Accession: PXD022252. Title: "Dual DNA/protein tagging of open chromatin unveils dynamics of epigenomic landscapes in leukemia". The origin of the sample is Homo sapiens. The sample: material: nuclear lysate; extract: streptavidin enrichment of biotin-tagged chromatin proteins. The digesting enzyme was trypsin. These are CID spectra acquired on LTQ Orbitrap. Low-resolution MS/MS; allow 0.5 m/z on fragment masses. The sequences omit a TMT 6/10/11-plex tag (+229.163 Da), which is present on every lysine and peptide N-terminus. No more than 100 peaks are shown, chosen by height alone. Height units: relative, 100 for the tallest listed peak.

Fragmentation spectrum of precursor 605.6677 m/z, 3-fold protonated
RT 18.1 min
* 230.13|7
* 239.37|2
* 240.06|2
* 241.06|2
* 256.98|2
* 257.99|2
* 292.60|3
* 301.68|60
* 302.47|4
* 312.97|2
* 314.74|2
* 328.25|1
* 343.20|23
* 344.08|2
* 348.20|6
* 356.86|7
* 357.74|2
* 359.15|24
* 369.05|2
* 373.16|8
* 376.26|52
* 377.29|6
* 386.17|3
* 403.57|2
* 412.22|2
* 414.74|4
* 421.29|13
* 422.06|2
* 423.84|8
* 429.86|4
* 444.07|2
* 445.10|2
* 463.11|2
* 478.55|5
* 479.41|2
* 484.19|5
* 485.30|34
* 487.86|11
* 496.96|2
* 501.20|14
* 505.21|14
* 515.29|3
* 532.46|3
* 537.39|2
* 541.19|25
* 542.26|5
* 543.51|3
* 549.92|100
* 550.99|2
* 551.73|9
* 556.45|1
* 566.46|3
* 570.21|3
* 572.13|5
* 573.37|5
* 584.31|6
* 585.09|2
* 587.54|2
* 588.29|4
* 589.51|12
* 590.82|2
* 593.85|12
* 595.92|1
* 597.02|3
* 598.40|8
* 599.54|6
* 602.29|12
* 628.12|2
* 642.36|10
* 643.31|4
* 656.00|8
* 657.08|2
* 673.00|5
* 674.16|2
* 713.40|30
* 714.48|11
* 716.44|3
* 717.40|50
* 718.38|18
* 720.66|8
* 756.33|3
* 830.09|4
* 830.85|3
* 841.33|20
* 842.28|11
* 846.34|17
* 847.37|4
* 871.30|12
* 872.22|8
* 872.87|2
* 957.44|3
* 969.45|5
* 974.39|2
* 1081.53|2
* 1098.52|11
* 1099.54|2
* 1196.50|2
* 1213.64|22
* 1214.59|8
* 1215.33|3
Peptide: LPTTAQQEDPEK 0.99
Modified residues: only the fixed ones
Share of listed intensity explained: 67%
Bonds covered: 9 of 11
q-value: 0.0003
Organism: Homo sapiens
Measured neutral mass: 1813.981 Da
Order not shown by the fragments: P2-T4
Fragment ions:
y3++	301.68
b1	343.20
y1-NH3 or y4++	359.15
y1	376.26
y1 isotope	377.29
b6++	421.29
b7++	485.30
y6++	487.86
y2	505.21
b8++	549.92
y7++	551.73
y3-H2O	584.31
y3	602.29
b4	642.36
b4 isotope	643.31
b5	713.40
b5 isotope	714.48
y4	717.40
y4 isotope	718.38
b6	841.33
b6 isotope	842.28
y5	846.34
y5 isotope	847.37
y6-NH3	957.44
b7	969.45
b8	1098.52
b8 isotope	1099.54
b9	1213.64
b9 isotope	1214.59